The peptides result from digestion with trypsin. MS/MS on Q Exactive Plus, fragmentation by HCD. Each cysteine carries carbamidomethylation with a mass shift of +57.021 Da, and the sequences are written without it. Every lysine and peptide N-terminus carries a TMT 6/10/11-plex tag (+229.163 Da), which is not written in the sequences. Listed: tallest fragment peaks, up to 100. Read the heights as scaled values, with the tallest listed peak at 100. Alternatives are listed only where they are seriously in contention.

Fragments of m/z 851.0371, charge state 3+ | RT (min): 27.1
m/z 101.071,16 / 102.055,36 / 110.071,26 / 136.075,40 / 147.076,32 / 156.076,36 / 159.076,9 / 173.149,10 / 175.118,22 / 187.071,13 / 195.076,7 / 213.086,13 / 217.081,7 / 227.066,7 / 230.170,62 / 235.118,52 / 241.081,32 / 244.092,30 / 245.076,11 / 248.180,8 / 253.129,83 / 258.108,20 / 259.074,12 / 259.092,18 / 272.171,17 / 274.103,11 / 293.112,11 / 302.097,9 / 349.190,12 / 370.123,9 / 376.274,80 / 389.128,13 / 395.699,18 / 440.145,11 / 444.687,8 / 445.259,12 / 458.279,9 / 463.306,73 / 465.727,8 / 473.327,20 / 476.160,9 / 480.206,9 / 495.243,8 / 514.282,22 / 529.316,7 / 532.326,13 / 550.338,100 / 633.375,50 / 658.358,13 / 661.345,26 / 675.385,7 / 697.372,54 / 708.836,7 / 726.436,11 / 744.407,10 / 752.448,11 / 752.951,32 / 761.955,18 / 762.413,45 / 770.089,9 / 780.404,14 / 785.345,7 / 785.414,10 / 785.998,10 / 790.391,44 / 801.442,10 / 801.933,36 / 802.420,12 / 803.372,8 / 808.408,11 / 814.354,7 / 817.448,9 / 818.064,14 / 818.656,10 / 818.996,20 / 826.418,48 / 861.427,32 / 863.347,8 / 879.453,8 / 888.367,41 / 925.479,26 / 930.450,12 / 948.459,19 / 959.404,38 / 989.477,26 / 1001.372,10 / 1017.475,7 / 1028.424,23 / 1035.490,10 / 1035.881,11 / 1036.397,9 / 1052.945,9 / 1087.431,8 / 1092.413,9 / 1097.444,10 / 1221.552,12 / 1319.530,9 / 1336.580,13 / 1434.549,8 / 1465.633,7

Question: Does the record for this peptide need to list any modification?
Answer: Yes, as follows: phosphorylation on S3 and oxidation on M15.

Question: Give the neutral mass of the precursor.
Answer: 2550.089 Da, where the mass equals 3 times (m/z − 1.00728).

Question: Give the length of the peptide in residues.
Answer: Residue count: 18.

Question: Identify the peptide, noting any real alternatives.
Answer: SQS(ph)FEASSGEDQYEM(ox)SSK (confidence 95%)

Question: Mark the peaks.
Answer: 101.071 -> Q immonium | 102.055 -> E immonium | 136.075 -> Y immonium | 230.170 -> cleaved tag | 274.103 -> int(SGE) | 302.097 -> int(GED) | 349.190 -> y4++ | 376.274 -> y1 | 389.128 -> int(SGED) | 440.145 -> int(YEM(ox)) | 445.259 -> b2 | 463.306 -> y2 | 495.243 -> y6++ | 514.282 -> b3-H3PO4 | 532.326 -> y3-H2O | 550.338 -> y3 | 633.375 -> y4-CH4SO | 661.345 -> b4-H3PO4 | 697.372 -> y4 | 762.413 -> y5-CH4SO | 790.391 -> b5-H3PO4 | 808.408 -> y5-H2O | 826.418 -> y5 | 861.427 -> b6-H3PO4 | 888.367 -> b5 | 925.479 -> y6-CH4SO | 948.459 -> b7-H3PO4 | 959.404 -> b6 | 989.477 -> y6 | 1028.424 -> b7-H2O | 1035.490 -> b8-H3PO4 | 1221.552 -> b10-H3PO4 | 1319.530 -> b10 | 1336.580 -> b11-H3PO4 | 1434.549 -> b11

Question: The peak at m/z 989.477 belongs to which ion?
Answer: The peak at m/z 989.477 is y6: the last 6 residues (YEMSSK), charge 1+.

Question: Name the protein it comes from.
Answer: La-related protein 7 (larp7, E7F7F2), residues 284 to 301.